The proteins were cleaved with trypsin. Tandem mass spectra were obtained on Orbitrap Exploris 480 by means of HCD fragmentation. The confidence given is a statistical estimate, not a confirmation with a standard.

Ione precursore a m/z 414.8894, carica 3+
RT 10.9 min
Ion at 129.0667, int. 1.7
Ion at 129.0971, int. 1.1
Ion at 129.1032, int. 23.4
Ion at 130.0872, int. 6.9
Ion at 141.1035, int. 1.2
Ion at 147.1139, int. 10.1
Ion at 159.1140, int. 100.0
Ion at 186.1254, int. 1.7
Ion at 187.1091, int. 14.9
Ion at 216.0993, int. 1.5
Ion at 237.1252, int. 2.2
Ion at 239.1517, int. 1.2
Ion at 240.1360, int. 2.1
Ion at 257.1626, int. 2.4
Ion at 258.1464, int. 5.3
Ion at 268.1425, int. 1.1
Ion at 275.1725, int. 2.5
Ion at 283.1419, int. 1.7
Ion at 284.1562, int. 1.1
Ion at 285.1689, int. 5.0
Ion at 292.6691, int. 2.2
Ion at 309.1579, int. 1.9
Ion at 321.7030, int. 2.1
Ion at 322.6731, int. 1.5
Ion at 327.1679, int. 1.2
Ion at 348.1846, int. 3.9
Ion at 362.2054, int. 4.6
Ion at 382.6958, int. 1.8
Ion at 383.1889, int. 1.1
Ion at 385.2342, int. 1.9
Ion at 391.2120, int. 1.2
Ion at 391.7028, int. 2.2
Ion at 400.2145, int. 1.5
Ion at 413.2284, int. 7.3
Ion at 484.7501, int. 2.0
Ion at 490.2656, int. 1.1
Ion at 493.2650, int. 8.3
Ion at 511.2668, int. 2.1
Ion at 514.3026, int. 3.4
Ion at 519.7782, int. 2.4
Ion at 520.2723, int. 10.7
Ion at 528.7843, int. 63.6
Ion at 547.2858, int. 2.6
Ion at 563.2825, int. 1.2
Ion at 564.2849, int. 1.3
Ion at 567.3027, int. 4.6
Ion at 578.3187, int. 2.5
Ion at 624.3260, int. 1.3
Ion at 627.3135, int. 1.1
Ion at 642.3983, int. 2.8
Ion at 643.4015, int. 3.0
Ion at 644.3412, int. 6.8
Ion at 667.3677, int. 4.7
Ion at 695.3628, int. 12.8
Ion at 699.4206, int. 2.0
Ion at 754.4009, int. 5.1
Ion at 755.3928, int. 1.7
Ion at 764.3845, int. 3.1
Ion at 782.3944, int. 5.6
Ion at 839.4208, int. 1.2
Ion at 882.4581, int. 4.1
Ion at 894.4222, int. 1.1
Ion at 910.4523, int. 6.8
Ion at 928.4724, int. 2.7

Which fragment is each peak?
internal-AG 129.0667
y1-H2O 129.1032
y1-NH3 130.0872
y1 147.1139
a2 159.1140
b2 187.1091
internal-QS 216.0993
y4-NH3 2+ 237.1252
b3-H2O 240.1360
y2-H2O 257.1626
b3 258.1464
y2 275.1725
internal-QPG 283.1419
internal-RQ 285.1689
y6 2+ 322.6731
y3 362.2054
internal-AGRQ 413.2284
b10 2+ 484.7501
y4 490.2656
y9 2+ 493.2650
y10-H2O 2+ 519.7782
y10-NH3 2+ 520.2723
y10 2+ 528.7843
y5 547.2858
y11 2+ 578.3187
y6-NH3 627.3135
y6 644.3412

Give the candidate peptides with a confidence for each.
#1 SVAGRQPGQSQK: confident